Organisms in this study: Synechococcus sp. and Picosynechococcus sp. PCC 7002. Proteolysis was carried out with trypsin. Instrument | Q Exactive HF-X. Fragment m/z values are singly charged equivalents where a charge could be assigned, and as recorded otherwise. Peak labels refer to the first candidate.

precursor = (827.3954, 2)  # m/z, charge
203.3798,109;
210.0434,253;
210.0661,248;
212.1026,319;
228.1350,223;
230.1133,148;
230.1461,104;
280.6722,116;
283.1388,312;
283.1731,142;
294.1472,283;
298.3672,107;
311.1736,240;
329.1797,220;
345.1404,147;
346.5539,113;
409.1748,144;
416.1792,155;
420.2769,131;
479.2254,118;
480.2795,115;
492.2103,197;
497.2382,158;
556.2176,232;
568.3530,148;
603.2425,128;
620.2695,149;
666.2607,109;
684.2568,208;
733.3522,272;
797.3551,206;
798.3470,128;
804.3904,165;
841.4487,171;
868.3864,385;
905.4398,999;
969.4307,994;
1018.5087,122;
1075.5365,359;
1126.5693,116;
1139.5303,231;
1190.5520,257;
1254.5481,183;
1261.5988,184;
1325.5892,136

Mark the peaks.
y2 +M(ox)K = 294.1472, y3 +D = 409.1748, y4 +M(ox) = 556.2176, y5 +Q = 684.2568, y6 +L = 797.3551, y7 +A = 868.3864, y8 +T = 969.4307, y10 +GI = 1139.5303, y11 +D = 1254.5481, y12 +A = 1325.5892, b3 +VAG = 228.1350, b4 +T = 329.1797, y4-64 = 492.2103, y5-64 = 620.2695, y5-18 = 666.2607, y6-64 = 733.3522, y7-64 = 804.3904, y8-64 = 905.4398, y10-64 = 1075.5365, y12-64 = 1261.5988, b4-18 = 311.1736, b6-18 = 497.2382, int. AGT-18 = 212.1026, int. AGT = 230.1133, int. GTAD = 345.1404

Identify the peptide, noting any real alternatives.
1. VAGTADGITALQM(ox)DM(ox)K (firm, 99%)

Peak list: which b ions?
b3 and b4.

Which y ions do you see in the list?
y2, y3, y4, y5, y6, y7, y8, y10, y11 and y12.